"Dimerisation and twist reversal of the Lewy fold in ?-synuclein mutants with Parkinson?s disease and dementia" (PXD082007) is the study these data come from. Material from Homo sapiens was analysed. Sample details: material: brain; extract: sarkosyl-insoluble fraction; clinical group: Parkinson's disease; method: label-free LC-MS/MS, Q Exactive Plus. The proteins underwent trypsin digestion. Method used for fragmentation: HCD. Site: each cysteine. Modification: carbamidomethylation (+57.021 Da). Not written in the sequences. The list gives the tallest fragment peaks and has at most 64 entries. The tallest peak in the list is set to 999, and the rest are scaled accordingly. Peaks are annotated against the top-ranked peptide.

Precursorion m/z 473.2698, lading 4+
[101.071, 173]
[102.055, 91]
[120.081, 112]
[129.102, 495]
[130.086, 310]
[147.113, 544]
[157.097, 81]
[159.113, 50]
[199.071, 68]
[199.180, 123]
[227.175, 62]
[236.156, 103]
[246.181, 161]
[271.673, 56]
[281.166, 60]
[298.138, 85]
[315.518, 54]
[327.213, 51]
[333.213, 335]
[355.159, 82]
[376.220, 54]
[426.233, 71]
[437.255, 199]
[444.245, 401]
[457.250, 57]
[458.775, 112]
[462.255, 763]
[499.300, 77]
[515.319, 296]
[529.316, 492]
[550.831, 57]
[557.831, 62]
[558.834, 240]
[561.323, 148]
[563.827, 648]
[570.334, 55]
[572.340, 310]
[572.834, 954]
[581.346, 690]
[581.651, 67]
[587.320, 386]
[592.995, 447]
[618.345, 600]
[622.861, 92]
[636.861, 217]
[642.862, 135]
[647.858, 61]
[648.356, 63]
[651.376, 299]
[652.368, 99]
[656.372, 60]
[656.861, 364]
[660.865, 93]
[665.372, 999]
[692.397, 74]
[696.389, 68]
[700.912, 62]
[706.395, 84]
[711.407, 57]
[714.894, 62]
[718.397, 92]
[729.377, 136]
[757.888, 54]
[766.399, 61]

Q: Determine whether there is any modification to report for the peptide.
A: No, there is none to report.

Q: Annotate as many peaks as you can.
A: immonium Q 101.071, immonium E 102.055, immonium F 120.081, y1-H2O 129.102, y1-NH3 130.086, y1 147.113, internal GV 157.097, y2 246.181, y5++ 281.166, b9+++ 315.518, b3 327.213, y3 333.213, b8++ 437.255, y4-H2O 444.245, y4 462.255, b5 499.300, b10++ 529.316, y5 561.323, b11-H2O++ 563.827, b6 570.334, b11++ 572.834, y17+++ 592.995, y6 618.345, b12++ 636.861, b13-H2O++ 656.372, b13-NH3++ 656.861, y12++ 660.865, b13++ 665.372, y13++ 696.389, b14-NH3++ 706.395, y7-NH3 729.377

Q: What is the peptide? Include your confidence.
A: LGRTAAFRALSQGVESVK (prob. 99%)

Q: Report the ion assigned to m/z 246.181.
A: The peak at m/z 246.181 is y2: the last 2 residues (VK), charge 1+.

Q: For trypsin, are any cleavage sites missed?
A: Cleavage was missed after R3 and R8, for a total of 2.

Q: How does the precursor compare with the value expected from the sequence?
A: Calculated m/z 473.2693 implies an error of +1.0 ppm.

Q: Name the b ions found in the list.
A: b3, b5, b6, b8, b9, b10, b11, b12 and b13.